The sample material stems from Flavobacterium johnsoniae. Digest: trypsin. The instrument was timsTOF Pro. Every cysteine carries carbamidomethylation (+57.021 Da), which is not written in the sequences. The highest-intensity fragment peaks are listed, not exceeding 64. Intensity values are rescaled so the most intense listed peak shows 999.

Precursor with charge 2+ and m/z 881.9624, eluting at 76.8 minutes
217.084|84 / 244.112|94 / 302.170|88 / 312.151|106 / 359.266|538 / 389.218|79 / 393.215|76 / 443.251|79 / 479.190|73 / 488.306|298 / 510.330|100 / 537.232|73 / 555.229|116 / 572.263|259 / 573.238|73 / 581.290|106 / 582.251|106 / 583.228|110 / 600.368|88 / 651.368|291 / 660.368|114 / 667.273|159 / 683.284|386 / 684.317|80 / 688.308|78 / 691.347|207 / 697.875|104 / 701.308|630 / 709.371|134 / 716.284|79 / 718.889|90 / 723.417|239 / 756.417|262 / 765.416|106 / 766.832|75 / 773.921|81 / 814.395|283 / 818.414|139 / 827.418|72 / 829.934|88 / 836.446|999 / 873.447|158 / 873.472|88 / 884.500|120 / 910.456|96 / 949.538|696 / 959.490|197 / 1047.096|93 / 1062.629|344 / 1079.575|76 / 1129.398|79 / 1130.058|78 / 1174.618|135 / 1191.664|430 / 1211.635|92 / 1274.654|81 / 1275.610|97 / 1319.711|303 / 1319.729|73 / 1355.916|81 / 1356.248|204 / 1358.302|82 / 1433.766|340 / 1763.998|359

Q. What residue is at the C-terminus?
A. It is lysine (K).

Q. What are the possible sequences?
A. DTINQEIINAYEVIK
ID confidence: high, 98%

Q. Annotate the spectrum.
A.
mz,ion
217.084,b2+
302.170,a3+
312.151,b3-H2O+
359.266,y3+
488.306,y4+
572.263,b5+
651.368,y5+
660.368,y11++
701.308,b6+
765.416,y13-NH3++
773.921,y13++
814.395,b7+
836.446,y7+
873.447,precursor-NH3++
910.456,b8-NH3+
949.538,y8+
1062.629,y9+
1174.618,y10-NH3+
1191.664,y10+
1275.610,b11+
1319.729,y11+
1433.766,y12+

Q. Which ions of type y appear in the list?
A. y3, y4, y5, y7, y8, y9, y10, y11, y12 and y13.

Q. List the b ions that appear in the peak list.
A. b2, b5, b6, b7 and b11.

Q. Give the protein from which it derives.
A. L-threonylcarbamoyladenylate synthase (SAMN05444388_105257, A0A1M5P792), residues 2 to 16.